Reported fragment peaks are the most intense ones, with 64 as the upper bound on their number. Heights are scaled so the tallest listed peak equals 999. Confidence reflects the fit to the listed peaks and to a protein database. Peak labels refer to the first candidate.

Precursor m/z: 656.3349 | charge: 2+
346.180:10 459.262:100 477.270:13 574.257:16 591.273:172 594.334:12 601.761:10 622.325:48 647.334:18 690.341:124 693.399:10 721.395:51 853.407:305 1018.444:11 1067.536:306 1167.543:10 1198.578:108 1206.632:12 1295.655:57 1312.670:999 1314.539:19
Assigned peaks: 346.180 internal MK[hydroxyisobutyryl], 459.262 b3, 477.270 internal K[hydroxyisobutyryl]YV, 591.273 y6, 594.334 a4, 622.325 b4, 647.334 prec-18^2, 690.341 y7, 693.399 a5, 721.395 b5, 853.407 y8, 1067.536 y9, 1198.578 y10
ID: IMK[hydroxyisobutyryl]YVGGTNDK - probable
Modifications: hydroxyisobutyrylation on K3
Calculated mass: 1310.6540 Da
Error: +0.9 ppm
Intensity explained: 53%
Backbone bonds with an ion: 5 of 10
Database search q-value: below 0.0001
Protein: Heme-binding protein 1 (Hebp1, Q9R257)

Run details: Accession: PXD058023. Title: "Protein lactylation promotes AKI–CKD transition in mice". Source species: Mus musculus. Kidney tissue ground in liquid nitrogen and lysed in 8 M urea with deacetylase inhibitors (NAM, TSA). Proteins reduced with DTT, alkylated with iodoacetamide and digested with trypsin. Lactyl-lysine peptides enriched, analysed by LC-MS/MS on a timsTOF Pro. Sample details: material: kidney. The protease used was trypsin. MS/MS acquired on timsTOF Pro. Multiply charged fragments may be listed at their singly charged m/z, since the data were charge-deconvoluted.